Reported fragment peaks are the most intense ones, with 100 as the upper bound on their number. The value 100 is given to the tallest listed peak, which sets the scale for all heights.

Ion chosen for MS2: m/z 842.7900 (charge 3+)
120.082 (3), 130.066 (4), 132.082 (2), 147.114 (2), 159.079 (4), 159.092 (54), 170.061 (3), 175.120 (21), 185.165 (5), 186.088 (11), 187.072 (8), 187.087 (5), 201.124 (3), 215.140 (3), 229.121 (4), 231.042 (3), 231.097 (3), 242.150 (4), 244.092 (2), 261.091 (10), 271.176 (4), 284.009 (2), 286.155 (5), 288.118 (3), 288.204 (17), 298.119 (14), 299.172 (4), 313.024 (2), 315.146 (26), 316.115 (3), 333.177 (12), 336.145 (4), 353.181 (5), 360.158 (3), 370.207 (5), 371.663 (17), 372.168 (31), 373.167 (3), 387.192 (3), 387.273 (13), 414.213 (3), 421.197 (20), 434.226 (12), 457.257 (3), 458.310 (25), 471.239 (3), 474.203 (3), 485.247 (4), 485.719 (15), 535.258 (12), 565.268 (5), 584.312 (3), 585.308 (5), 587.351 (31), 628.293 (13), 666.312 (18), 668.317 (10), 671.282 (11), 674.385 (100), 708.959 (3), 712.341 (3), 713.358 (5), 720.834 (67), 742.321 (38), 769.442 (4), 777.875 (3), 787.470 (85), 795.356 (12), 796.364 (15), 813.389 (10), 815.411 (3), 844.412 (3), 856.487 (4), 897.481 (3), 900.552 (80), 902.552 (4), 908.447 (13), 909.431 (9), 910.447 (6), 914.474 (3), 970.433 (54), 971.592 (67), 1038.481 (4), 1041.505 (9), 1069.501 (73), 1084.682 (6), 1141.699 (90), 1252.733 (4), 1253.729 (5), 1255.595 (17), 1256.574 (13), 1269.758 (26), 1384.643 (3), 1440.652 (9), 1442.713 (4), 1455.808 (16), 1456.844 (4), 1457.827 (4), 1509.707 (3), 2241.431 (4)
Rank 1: MEVGQQAVEVWQGLALLSEAVLR, probability 99%
Calculated mass: 2525.3312 Da; Error: +6.7 ppm; Species: Homo sapiens; Observed mass: 2525.348 Da; Residues whose order the peaks leave open: M1-E2, G4-W11
Fragment annotation: {"159.092": "imm. W", "175.120": "y(1)", "186.088": "internal GQ", "201.124": "internal LS", "229.121": "internal EV", "242.150": "internal GLA", "261.091": "b(2)", "271.176": "y(2)-NH3", "286.155": "internal VW", "288.118": "internal SEA", "288.204": "y(2)", "299.172": "internal QAV", "315.146": "internal WQ", "360.158": "b(3)", "370.207": "internal QGLA", "372.168": "internal WQG", "387.192": "internal SEAV", "387.273": "y(3)", "414.213": "internal VWQ", "458.310": "y(4)", "471.239": "internal VWQG", "587.351": "y(5)", "674.385": "y(6)", "787.470": "y(7)", "900.552": "y(8)", "971.592": "y(9)", "1084.682": "y(10)", "1141.699": "y(11)", "1252.733": "y(12)-NH3", "1253.729": "y(12)-NH3 13C", "1269.758": "y(12)"}

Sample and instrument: The sample was prepared from Homo sapiens. The sample was digested using trypsin. The method of fragmentation was HCD.